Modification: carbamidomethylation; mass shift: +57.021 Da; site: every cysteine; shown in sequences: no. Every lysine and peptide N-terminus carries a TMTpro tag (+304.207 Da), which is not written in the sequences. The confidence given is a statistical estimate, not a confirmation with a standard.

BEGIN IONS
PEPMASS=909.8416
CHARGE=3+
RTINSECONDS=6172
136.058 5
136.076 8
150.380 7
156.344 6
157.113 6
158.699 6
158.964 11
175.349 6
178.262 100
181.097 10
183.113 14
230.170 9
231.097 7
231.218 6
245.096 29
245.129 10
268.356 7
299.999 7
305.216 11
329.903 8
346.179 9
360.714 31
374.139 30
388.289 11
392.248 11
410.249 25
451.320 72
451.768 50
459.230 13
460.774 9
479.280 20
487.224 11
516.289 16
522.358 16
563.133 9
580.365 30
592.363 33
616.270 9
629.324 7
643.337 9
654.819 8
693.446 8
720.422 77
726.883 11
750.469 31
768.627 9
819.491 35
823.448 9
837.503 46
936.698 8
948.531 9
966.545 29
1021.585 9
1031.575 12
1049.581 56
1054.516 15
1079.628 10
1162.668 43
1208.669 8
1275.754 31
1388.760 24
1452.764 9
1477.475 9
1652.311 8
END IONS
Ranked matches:
1. SSLQVTELLPM[+15.9949]EIESGLEK (0.99)
Elemental formula: C107[13C]14H205N23[15N]4O40S
Monoisotopic mass: 2726.4909 Da
Share of listed intensity explained: 61%
Species: Mus musculus
Measured neutral mass: 2726.503 Da
Stretches of unproven order: T6-E7, P10-M11
Peak assignments: {"231.097": "internal TE", "245.096": "internal PM[+15.9949]", "305.216": "intact tag", "374.139": "internal PM[+15.9949]E", "392.248": "b1", "410.249": "y5-18^2", "451.320": "y1", "479.280": "b2", "487.224": "internal LPM[+15.9949]E", "580.365": "y2", "592.363": "b3", "616.270": "internal PM[+15.9949]EIE", "693.446": "y3", "720.422": "b4", "726.883": "y10^2", "750.469": "y4", "819.491": "b5", "837.503": "y5", "948.531": "y6-18", "966.545": "y6", "1021.585": "a7", "1031.575": "b7-18", "1049.581": "b7", "1079.628": "y7", "1162.668": "b8", "1208.669": "y8", "1275.754": "b9", "1388.760": "y10-64", "1452.764": "y10"}

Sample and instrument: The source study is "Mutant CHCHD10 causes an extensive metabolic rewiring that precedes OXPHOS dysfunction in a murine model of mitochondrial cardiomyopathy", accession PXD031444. Sample: Mus musculus. Sample conditions: material: heart. The proteins underwent trypsin digestion. Recorded with HCD fragmentation (instrument: Orbitrap Fusion Lumos).